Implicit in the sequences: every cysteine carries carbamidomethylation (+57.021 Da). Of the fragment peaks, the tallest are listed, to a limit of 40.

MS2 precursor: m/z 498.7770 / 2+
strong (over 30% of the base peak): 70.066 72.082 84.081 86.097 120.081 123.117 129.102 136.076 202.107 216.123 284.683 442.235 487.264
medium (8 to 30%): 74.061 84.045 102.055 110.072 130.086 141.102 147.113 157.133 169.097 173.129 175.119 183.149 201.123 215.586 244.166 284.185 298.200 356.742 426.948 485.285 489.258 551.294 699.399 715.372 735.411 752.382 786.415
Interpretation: LPALDPNTR (0.99)
Precursor mass error: -0.5 ppm; Cleavages seen: 5 of 8; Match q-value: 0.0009; Precursor neutral mass: 995.539 Da
Peak assignments:
175.119 y_1
487.264 y_4
715.372 y_6
786.415 y_7
442.235 y_8^2
183.149 a_2
70.066 P immonium
74.061 T immonium
86.097 L/I immonium

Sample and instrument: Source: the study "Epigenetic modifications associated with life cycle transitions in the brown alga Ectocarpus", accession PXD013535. The sample was obtained from Ectocarpus siliculosus. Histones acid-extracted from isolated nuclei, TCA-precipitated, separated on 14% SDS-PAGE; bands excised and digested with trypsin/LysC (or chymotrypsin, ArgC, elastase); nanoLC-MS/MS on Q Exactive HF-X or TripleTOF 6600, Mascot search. Conditions of this sample: strain: Ec32; material: histones from isolated nuclei; extract: acid-extracted histones, SDS-PAGE gel band, protease digest. Protease: trypsin. Recorded with HCD fragmentation (instrument: Q Exactive HF-X).